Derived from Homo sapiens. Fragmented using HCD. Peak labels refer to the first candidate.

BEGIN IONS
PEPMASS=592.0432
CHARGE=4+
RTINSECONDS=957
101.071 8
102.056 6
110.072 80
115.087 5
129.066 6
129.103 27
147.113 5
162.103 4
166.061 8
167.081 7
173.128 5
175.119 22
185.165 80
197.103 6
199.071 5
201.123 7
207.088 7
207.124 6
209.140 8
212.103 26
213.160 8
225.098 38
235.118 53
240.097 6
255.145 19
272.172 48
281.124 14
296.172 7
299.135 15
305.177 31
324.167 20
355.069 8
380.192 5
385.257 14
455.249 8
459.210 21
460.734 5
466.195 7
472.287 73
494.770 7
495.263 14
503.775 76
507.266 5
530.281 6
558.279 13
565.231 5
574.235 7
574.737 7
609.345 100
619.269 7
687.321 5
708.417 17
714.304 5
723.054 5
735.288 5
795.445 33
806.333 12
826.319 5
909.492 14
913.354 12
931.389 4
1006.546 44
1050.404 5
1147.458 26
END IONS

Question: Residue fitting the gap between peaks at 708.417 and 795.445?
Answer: The gap comes to 87.028. The residue that fits is serine (S), residue mass 87.032.

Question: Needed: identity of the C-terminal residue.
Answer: It is arginine (R).

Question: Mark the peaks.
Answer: 175.119 [y1], 272.172 [y2], 385.257 [y3], 472.287 [y4], 609.345 [y5], 305.177 [y5^2+], 708.417 [y6], 795.445 [y7], 909.492 [y8], 455.249 [y8^2+], 1006.546 [y9], 503.775 [y9^2+], 213.160 [b2], 255.145 [y2-NH3], 296.172 [y5-H2O^2+], 494.770 [y9-H2O^2+], 495.263 [y9-NH3^2+], 185.165 [a2], 173.128 [int(SI-CO)], 197.103 [int(HS-CO)], 201.123 [int(SI)], 207.088 [int(HS-H2O)], 207.124 [int(PH-CO)], 212.103 [int(PN)], 225.098 [int(HS)], 235.118 [int(PH)], 281.124 [int(PNS-H2O)], 299.135 [int(PNS)], 324.167 [int(SHV)], 459.210 [int(PHSH)], 558.279 [int(PHSHV)], 687.321 [int(PHSHVE)], 102.056 [Imm-E], 110.072 [Imm-H]

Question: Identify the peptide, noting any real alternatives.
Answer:
1. VLPHSHVEEDTDPNSVHSIPR	confident

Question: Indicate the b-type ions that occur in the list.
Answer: b2.

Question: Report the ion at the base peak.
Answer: The peak at m/z 609.345 comes from y5, that is, the last 5 residues (HSIPR), charge 1+.

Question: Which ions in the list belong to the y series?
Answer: y1, y2, y3, y4, y5, y6, y7, y8 and y9.

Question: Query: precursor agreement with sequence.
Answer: Error in ppm: -0.9 (calculated m/z 592.0437).